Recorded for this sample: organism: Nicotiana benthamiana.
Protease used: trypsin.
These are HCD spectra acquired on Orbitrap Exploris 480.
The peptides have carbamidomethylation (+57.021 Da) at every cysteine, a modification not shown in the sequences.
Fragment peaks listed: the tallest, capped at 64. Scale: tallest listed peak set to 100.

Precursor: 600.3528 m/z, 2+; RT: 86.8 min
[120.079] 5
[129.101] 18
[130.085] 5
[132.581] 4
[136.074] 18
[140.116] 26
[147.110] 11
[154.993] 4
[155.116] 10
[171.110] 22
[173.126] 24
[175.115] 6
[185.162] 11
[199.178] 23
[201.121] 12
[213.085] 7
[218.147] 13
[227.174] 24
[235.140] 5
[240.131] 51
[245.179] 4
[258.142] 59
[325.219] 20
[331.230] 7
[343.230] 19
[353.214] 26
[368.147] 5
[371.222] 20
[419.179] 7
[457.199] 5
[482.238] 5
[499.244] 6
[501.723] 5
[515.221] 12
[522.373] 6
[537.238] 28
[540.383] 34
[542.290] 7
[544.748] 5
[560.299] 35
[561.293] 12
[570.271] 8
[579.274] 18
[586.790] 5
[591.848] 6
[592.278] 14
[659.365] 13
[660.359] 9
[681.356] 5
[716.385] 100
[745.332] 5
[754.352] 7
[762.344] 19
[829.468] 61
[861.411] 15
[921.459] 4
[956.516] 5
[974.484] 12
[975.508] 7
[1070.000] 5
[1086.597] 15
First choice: IGSIIGVGGDIAK [0.99]
Mods: none
Formula: C53H94N14O17
Precursor mass error: -0.9 ppm
Backbone bonds with an ion: 10 of 12
Measured neutral mass: 1198.691 Da
Peak assignments: 129.101 y1-H2O | 130.085 y1-NH3 | 147.110 y1 | 171.110 b2 | 199.178 II-CO internal | 201.121 y2-NH3 | 218.147 y2 | 227.174 II internal | 240.131 b3-H2O | 258.142 b3 | 331.230 y3 | 343.230 a4 | 353.214 b4-H2O | 371.222 b4 | 542.290 y6-H2O | 560.299 y6 | 659.365 y7 | 716.385 y8 | 829.468 y9 | 1086.597 y12